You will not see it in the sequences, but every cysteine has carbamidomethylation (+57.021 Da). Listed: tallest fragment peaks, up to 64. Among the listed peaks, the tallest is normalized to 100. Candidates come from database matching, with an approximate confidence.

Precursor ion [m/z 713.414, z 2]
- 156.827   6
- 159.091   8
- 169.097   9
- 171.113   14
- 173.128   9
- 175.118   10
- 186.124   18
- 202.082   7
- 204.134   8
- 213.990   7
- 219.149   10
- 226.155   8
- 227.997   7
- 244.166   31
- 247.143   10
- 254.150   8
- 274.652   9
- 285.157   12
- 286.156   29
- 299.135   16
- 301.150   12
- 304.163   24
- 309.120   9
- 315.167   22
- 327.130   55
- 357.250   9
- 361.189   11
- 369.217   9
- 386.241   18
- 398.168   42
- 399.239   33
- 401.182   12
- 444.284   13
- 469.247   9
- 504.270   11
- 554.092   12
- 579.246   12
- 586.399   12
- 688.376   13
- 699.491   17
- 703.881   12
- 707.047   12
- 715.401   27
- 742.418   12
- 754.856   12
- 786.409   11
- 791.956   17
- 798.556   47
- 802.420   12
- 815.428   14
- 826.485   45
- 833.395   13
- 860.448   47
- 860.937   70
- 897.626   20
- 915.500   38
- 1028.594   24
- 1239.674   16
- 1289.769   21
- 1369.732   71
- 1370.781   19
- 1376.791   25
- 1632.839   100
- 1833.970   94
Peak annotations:
159.091  imm(W)
171.113  b2
175.118  y1
285.157  b4
715.401  y6
802.420  y7
915.500  y8
1028.594  y9
Possible peptides:
#1 GIGGILLSPVTGWR: strong
Matched intensity: 11% | Bonds covered: 7 of 13 | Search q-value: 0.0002 | Order taken from the database: G1-I2, P9-W13

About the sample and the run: Species: Candida albicans. The study develops mass spectrometry and bioinformatics pipelines to detect low-level amino acid misincorporation across the Candida albicans proteome. It compares a wild-type strain with an engineered strain that misincorporates leucine at high levels at CUG codons. Each lysate was split into 8 gel fractions, and the fractions were reinjected using exclusion lists. Experimental condition: strain: T0; genotype: wild type; material: cells; medium: YPD; time: exponential phase (OD 1.0-1.5). Enzymatic digestion was performed using trypsin. Note that the instrument was Q Exactive.